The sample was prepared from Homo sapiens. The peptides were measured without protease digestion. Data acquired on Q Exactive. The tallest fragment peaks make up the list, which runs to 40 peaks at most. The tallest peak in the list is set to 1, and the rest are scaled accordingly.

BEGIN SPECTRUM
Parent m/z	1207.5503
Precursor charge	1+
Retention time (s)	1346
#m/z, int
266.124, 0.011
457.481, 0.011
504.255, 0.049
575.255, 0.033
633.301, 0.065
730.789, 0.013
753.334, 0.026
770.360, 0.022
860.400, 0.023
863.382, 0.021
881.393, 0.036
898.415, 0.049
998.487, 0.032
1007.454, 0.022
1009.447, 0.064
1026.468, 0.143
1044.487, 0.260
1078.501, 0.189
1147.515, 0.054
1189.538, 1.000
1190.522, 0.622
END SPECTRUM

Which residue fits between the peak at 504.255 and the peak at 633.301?
A residue mass of 129.043, that of glutamate (E), matches the observed gap of 129.046.

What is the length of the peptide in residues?
Residue count: 9.

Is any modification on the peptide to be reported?
Nope.

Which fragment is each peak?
{"575.255": "y4", "860.400": "y6", "1007.454": "y7", "1078.501": "y8", "504.255": "b4", "633.301": "b5", "770.360": "b6", "898.415": "b7", "1026.468": "b8", "753.334": "b6-17", "881.393": "b7-17", "1009.447": "b8-17", "1189.538": "precursor-18", "1190.522": "precursor-17", "266.124": "int(HQ)"}

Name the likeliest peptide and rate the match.
1. EAFREHQQY 99%

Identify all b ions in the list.
b4, b5, b6, b7 and b8.

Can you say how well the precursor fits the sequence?
Referenced to the computed m/z of 1207.5491, the error is +1.0 ppm.